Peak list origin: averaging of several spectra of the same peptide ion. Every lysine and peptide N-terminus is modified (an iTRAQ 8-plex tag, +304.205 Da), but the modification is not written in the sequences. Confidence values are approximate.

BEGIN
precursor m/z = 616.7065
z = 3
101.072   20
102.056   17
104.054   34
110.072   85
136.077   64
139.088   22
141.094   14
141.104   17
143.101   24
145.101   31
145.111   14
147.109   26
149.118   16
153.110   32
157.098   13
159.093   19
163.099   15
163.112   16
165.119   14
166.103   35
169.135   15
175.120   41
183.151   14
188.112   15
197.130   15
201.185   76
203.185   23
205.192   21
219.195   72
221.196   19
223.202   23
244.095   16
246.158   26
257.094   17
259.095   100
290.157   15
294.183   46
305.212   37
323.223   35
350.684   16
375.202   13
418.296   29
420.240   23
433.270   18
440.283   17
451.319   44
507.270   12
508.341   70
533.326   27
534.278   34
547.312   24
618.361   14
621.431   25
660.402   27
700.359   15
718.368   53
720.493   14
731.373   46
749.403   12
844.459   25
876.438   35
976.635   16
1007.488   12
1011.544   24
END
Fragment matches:
y1 +K	451.32
y2 +G	508.34
y3 +L	621.43
y4 +V	720.49
b1 +D	420.24
b2 +N	534.28
b4 +PS	718.37
y2-17^2	246.16
b4-18	700.36
b7-18	1011.54
cleaved tag	305.21
Top candidate: DNPSPLTVVLGK
Assignment confidence: firm, 99%
PTMs: only the fixed ones; Elemental formula: C69[13C]14H142N20[15N]2O24; Monoisotopic mass: 1847.0978 Da; Explained intensity: 20%; Taxon: Escherichia coli

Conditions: Source organism: Escherichia coli. Fragmentation used: HCD.